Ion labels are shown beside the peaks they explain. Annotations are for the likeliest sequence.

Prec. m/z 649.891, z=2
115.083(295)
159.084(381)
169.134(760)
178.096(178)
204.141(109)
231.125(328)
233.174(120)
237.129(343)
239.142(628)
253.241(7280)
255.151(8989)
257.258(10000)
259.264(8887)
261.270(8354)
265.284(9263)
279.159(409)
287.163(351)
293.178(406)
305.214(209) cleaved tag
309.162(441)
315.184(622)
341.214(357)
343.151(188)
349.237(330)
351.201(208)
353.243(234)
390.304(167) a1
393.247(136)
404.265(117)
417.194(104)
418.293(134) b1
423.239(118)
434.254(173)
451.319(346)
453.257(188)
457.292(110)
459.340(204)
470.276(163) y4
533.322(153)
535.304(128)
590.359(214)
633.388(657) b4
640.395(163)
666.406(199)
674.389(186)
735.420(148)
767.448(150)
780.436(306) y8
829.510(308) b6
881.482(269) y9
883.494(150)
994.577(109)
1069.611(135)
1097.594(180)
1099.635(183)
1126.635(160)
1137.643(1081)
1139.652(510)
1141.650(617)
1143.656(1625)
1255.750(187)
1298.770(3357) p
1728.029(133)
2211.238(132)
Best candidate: (+304.21)-LTGGPVPTPR (prob. 90%)
Formula: C52[13C]7H100N14[15N]2O16; Monoisotopic mass: 1297.7679 Da; Cleavages seen: 4 of 9; Source protein: NADH dehydrogenase [ubiquinone] flavoprotein 3, mitochondrial (Ndufv3, G3HLE5); Position in protein: 296-305; Order not fixed by the main ion series: P5-V6, P7-R10

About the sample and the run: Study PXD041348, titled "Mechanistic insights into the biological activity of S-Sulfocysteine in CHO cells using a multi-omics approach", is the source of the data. The sample originates from Cricetulus griseus. Conditions of this sample: run type: fraction series; strain: CHO-K1 GS; material: cells; extract: tryptic peptides, high pH reversed-phase fraction; fraction: fraction 3. Enzyme: trypsin. Instrument used: timsTOF Pro.